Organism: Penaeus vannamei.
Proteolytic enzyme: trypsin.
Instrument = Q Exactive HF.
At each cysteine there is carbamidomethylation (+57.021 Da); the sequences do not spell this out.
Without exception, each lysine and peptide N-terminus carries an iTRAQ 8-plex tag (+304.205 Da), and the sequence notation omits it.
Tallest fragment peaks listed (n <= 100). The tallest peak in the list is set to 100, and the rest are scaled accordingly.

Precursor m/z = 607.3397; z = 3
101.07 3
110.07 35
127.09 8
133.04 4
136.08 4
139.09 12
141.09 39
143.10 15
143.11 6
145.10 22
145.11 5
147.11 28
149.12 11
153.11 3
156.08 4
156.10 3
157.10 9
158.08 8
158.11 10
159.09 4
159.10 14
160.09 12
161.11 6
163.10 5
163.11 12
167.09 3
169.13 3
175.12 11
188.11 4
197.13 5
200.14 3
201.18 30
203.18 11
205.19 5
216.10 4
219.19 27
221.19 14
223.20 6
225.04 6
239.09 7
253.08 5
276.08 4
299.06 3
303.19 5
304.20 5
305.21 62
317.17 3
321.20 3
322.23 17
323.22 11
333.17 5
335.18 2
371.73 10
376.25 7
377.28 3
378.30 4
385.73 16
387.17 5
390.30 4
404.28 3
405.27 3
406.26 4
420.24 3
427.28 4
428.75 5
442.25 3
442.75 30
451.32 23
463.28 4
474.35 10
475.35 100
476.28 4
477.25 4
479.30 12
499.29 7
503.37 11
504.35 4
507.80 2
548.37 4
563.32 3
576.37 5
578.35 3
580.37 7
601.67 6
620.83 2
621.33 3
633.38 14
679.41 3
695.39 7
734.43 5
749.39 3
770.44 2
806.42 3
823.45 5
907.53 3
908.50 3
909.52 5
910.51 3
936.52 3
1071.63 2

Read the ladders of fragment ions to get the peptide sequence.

The precursor at m/z 607.3397, charge 3+, has a neutral mass of 1818.997 Da.

Reading the y ions from the C-terminus, with water plus a proton (19.018) as the start:
y1 451.32: +432.30 = K(+304.21)
y3 695.39: +244.07 = a gap that could be D + E, or M(+15.99) + P
y4 823.45: +128.06 = Q
y5 936.52: +113.07 = L/I
Intact peptide (MH+) less the final y ion: 883.48 = a stretch of undetermined residues

From the N-terminus, the b series, with one proton (1.007) as its origin:
b1 406.26: +405.25 = T with the terminal +304.21
b2 463.28: +57.02 = G
b3 576.37: +113.09 = L/I
b4 633.38: +57.01 = G
b5 770.44: +137.06 = H

The complement of y 936.52 lies 114.05 from b 770.44: N

Result: TGLGHNLQ[244.07]K, incomplete where a mass is shown. L stands for leucine or isoleucine, which have the same mass.

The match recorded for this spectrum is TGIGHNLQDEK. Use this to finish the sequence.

DE accounts for the 244.07 gap (calc. 244.070).
Peptide mass: 1819.005 Da (calculated).

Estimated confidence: 0.99
Ions assigned: 451.32 -> y1, 695.39 -> y3, 823.45 -> y4, 936.52 -> y5, 406.26 -> b1, 463.28 -> b2, 576.37 -> b3, 633.38 -> b4, 770.44 -> b5, 385.73 -> b5^2, 442.75 -> b6^2, 499.29 -> b7^2, 563.32 -> b8^2, 620.83 -> b9^2, 806.42 -> y4-NH3, 548.37 -> a3, 601.67 -> prec-NH3^3, 910.51 -> prec^2, 101.07 -> immonium Q, 110.07 -> immonium H